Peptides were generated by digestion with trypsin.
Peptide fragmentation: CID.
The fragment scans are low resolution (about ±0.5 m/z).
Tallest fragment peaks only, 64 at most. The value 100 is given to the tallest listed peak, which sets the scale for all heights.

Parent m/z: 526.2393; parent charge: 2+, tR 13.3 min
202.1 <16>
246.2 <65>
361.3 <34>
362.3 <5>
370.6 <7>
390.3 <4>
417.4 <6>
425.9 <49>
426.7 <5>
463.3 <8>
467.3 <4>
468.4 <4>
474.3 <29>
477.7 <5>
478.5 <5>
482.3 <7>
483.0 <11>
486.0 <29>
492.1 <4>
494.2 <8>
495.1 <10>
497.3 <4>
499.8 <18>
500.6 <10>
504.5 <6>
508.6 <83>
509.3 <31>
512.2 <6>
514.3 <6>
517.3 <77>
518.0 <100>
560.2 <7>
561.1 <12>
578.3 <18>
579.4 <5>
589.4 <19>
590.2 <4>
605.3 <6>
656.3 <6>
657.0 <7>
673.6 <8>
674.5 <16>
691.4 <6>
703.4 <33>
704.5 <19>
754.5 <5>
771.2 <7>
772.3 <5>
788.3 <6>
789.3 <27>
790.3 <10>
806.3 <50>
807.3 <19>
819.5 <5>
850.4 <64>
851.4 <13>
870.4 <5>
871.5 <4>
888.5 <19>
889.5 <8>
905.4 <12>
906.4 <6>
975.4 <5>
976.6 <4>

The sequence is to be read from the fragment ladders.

A neutral mass of 1050.464 Da follows from the precursor at m/z 526.2393 with charge 2+.

The y-ion series, read from the C-terminus, with a start of 19.018 (water plus a proton):
y2 246.2: +227.2 = tentatively A + R, or K/Q + V, or L/I + N, order unknown
y3 361.3: +115.1 = D
y4 474.3: +113.0 = L/I
y5 589.4: +115.1 = D
y6 703.4: +114.0 = N
y7 850.4: +147.0 = a mass that would fit F, or M(+15.99)
Intact peptide (MH+) less the final y ion: 201.1 = tentatively N + S, order unknown

b ions: N-terminus first, starting mass one proton (1.007):
b2 202.1: +201.1 = tentatively N + S, order unknown
b4 463.3: +261.2 = tentatively F + N, or M(+15.99) + N, order unknown
b5 578.3: +115.0 = D
b6 691.4: +113.1 = L/I
b7 806.3: +114.9 = D
b8 905.4: +99.1 = V
The whole peptide (MH+ - H2O) lies 128.1 above the last b ion, matching K/Q

The steps fix <gap 201.1><gap 147.0>NDLDV(K/Q), where a mass stands for residues that they leave open. L = Leu or Ile.

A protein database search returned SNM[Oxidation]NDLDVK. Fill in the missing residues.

201.1 = SN (calculated 201.075)
147.0 = M[Oxidation] (calculated 147.035)
Total: 1050.465 Da calculated, 1050.464 Da from the precursor.

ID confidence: near certain, 99%
Ions assigned:
mz,ion
246.2,y2
361.3,y3
474.3,y4
589.4,y5
703.4,y6
850.4,y7
425.9,y7²⁺
483.0,y8²⁺
202.1,b2
463.3,b4
578.3,b5
691.4,b6
806.3,b7
905.4,b8
560.2,b5-H2O
561.1,b5-NH3
788.3,b7-H2O
789.3,b7-NH3
517.3,p-H2O²⁺
362.3,y3+i
579.4,b5+i
590.2,y5+i
704.5,y6+i
790.3,b7-NH3+i
807.3,b7+i
851.4,y7+i
906.4,b8+i